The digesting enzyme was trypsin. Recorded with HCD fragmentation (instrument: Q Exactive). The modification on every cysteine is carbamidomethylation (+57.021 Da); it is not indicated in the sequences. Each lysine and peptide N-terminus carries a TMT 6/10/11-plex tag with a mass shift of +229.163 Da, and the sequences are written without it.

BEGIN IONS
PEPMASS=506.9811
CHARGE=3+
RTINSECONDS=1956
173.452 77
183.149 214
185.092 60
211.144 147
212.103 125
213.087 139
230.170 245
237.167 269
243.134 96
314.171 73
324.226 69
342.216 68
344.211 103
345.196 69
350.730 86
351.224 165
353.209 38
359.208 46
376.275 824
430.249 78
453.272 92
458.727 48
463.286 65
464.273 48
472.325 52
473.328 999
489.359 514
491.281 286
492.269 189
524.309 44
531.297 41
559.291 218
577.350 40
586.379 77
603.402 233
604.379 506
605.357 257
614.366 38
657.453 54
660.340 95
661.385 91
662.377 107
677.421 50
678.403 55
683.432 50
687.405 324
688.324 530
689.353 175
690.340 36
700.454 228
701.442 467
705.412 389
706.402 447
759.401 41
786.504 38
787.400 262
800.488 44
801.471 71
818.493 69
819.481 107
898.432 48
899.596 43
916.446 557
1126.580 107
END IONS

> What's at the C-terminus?
K (lysine).

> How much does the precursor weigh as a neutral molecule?
1517.921 Da, which is the difference m/z − 1.00728 multiplied by 3.

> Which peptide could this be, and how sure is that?
SFLELNLPK
Conf.: 98%

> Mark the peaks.
ion	m/z
y2	473.33
y1	376.28
b4	706.40
y2++	237.17
cleaved tag	230.17
y4	700.45
b5	819.48
y4++	350.73
b5-H2O	801.47
y4-NH3++	342.22
y6-NH3++	463.29
a4	678.40
y4-NH3	683.43
b2	464.27
b3	577.35
Apparently also in the isolation window: EAEEVEPILEALPK/4 at m/z 507.04, with b2 430.25, b3 559.29, b5 787.40, b6 916.45, b8 1126.58